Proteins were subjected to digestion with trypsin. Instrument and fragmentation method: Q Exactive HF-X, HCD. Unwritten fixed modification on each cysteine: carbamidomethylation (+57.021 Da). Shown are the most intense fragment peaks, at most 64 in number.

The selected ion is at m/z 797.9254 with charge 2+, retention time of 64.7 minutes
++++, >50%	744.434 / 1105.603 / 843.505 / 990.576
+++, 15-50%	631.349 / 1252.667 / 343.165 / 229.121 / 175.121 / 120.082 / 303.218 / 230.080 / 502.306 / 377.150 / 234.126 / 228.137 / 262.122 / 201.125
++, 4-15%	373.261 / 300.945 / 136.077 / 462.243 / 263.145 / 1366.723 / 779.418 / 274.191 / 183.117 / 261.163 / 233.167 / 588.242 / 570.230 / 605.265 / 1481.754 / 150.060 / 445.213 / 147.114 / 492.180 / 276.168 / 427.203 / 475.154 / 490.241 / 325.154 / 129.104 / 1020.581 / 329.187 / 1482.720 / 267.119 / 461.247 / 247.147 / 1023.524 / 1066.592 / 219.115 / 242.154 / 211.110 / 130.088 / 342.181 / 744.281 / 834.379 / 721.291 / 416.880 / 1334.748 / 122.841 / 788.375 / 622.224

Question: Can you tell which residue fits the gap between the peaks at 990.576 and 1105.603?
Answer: Peak-to-peak difference 115.027; matches aspartate (D), residue mass 115.027.

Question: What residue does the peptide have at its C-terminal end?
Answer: Arginine, i.e. R.

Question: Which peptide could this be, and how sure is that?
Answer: LN[Deamidated]NFDFVLEEVVR
Estimated confidence: highly likely
Competing matches: LNN[Deamidated]FDFVLEEVVR - less likely
The fragments leave the site open.

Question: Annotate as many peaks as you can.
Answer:
175.121 → y1
274.191 → y2
373.261 → y3
502.306 → y4
631.349 → y5
744.434 → y6
843.505 → y7
990.576 → y8
1105.603 → y9
1252.667 → y10
1366.723 → y11
1481.754 → y12
229.121 → b2
343.165 → b3
490.241 → b4
605.265 → b5
211.110 → b2-H2O
325.154 → b3-H2O
588.242 → b5-NH3
834.379 → b7-NH3
201.125 → a2
462.243 → a4
230.080 → internal N[Deamidated]N
234.126 → internal NF-CO
247.147 → internal FV
262.122 → internal NF
377.150 → internal N[Deamidated]NF
492.180 → internal N[Deamidated]NFD
120.082 → Imm-F

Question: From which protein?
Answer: Arginine--tRNA ligase (argS, A0AAW9K761, Carnobacterium maltaromaticum), residues 429 to 441.

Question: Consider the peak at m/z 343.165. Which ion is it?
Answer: Identity of m/z 343.165: b3 - the first 3 residues (LNN), charge 1+.

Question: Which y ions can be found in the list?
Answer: y1, y2, y3, y4, y5, y6, y7, y8, y9, y10, y11 and y12.